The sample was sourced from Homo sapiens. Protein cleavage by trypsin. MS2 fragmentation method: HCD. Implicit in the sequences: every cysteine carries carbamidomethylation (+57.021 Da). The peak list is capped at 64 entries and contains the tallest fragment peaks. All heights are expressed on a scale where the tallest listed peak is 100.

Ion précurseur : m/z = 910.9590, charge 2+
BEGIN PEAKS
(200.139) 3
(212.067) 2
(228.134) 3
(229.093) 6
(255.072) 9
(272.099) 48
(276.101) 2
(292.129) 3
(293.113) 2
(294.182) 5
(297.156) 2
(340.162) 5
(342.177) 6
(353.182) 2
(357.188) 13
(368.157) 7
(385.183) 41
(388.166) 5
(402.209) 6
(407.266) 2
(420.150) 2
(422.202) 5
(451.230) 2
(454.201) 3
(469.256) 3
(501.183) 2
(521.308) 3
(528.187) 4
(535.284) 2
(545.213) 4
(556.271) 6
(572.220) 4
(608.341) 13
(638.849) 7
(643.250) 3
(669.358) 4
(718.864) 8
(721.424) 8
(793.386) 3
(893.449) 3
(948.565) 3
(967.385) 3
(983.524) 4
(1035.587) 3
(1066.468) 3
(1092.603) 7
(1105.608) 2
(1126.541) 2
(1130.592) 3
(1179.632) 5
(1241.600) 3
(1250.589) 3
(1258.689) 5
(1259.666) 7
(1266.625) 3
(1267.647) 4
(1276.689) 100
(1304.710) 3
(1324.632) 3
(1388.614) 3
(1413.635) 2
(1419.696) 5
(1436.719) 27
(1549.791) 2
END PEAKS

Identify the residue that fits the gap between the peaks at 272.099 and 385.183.
Gap 113.084: leucine or isoleucine (L/I), residue mass 113.084.

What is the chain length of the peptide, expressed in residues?
It contains 16 residues.

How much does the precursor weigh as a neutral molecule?
Neutral mass = 2 × (m/z − 1.00728) = 1819.903 Da.

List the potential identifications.
[Carbamyl]-NNLCPSGSNIISNLFK
Match confidence: 0.99

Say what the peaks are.
1276.689 -> y12; 272.099 -> b2; 385.183 -> b3; 1436.719 -> y13; 608.341 -> y5; 357.188 -> a3; 255.072 -> b2-NH3; 721.424 -> y6; 718.864 -> y13^2; 1092.603 -> y10; 368.157 -> b3-NH3; 1259.666 -> y12-NH3; 638.849 -> y12^2; 556.271 -> int(PSGSNI); 1179.632 -> y11; 1258.689 -> y12-H2O; 1419.696 -> y13-NH3; 388.166 -> int(NLC); 294.182 -> y2; 545.213 -> b4; 528.187 -> b4-NH3; 200.139 -> int(NL-CO); 228.134 -> int(NL); 1035.587 -> y9; 521.308 -> y4; 407.266 -> y3; 1549.791 -> y14

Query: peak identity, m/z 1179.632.
You are looking at y11 at m/z 1179.632, which corresponds to the last 11 residues (SGSNIISNLFK), charge 1+.

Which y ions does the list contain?
y2, y3, y4, y5, y6, y9, y10, y11, y12, y13 and y14.

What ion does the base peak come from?
You are looking at y12 at m/z 1276.689, which corresponds to the last 12 residues (PSGSNIISNLFK), charge 1+.

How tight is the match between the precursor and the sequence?
Theoretical m/z 910.9516; mass error +8.1 ppm.